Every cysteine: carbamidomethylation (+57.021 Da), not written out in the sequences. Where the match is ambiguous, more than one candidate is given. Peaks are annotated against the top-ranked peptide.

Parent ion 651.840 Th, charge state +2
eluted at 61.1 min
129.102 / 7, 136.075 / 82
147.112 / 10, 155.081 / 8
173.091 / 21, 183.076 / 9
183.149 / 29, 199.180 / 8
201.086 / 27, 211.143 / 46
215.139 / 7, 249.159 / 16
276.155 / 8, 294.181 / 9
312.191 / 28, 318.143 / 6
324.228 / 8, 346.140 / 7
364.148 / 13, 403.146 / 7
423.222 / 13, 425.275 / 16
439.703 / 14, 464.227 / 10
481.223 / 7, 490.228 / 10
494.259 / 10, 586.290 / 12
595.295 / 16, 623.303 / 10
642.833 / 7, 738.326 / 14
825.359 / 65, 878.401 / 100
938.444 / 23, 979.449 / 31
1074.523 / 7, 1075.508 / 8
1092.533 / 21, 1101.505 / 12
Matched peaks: 464.227 (y4); 878.401 (y8); 439.703 (y8^2+); 979.449 (y9 +T); 490.228 (y9^2+); 1092.533 (y10 +L); 595.295 (y11^2+ +P); 211.143 (b2 +LP); 324.228 (b3 +L); 425.275 (b4 +T); 481.223 (y9-18^2+); 1074.523 (y10-18); 1075.508 (y10-17); 586.290 (y11-18^2+); 183.149 (a2); 642.833 (p-18^2+); 215.139 (int. LT); 294.181 (int. PLT-18); 312.191 (int. PLT)
Top hit: LPLTPTTDMASR
Estimated confidence: 90%
Formula: C55H95N15O19S; Calculated mass: 1301.6649 Da; Explained intensity: 51%; Backbone bonds with an ion: 5 of 11; Source protein: PX domain-containing protein (AXG93_115s1410, A0A176W754); Protein positions: 264-275; Neutral mass: 1301.665 Da; Order not fixed by the main ion series: P5-D8, M9-R12
Probably mixed in: EAYLSDEAFEK/2 at m/z 651.30, with 147.112 (y1); 201.086 (b2); 276.155 (y2); 364.148 (b3); 423.222 (y3); 494.259 (y4); 623.303 (y5); 738.326 (y6); 825.359 (y7); 938.444 (y8); 1101.505 (y9)

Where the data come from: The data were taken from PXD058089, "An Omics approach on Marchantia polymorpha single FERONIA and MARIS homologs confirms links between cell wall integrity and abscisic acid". The sample originates from Marchantia polymorpha. Recorded for this sample: run type: fraction series; material: thallus with rhizoids; pooled conditions: Tak-1, Tak-2, Mpfer-1, Mpmri-1; extract: strong cation exchange fractionation; fraction: SCX fraction 5. Protein digestion was performed with trypsin. Instrument: Q Exactive Plus (fragmentation by HCD).